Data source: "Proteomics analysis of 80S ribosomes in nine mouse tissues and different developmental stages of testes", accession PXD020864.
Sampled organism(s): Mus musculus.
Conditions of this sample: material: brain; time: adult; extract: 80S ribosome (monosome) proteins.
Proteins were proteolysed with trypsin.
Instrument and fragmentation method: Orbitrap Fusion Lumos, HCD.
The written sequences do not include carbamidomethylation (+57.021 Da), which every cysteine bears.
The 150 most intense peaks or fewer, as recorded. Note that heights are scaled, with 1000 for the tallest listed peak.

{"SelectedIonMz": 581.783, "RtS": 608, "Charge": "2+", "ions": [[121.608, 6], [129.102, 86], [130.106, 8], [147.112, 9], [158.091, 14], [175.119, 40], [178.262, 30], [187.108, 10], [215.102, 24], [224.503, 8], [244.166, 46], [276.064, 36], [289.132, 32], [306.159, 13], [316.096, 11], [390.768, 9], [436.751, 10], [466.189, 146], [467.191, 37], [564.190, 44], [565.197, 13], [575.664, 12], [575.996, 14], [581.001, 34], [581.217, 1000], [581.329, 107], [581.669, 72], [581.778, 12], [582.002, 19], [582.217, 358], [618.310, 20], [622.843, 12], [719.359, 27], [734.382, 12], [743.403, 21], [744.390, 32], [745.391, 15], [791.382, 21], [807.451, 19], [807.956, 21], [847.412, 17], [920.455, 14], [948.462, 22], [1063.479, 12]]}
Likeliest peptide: VDTGATGSTEPK
Conf.: 0.99
PTMs: none | Chemical formula: C47H79N13O21 | Explained intensity: 12% | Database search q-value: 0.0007 | Protein match: G protein-regulated inducer of neurite outgrowth 1 (Gprin1, Q3UNH4) | Protein's organism: Mus musculus | Measured neutral mass: 1161.551 Da | Order taken from the database: G4-A5, G7-E10
Annotation: y1-H2O = 129.102, y1-H2O 13C = 130.106, y1 = 147.112, a2 = 187.108, b2 = 215.102, y2 = 244.166, p 2+ = 581.778, y6 = 618.310, y7 = 719.359, y9 = 847.412, y10 = 948.462, y11 = 1063.479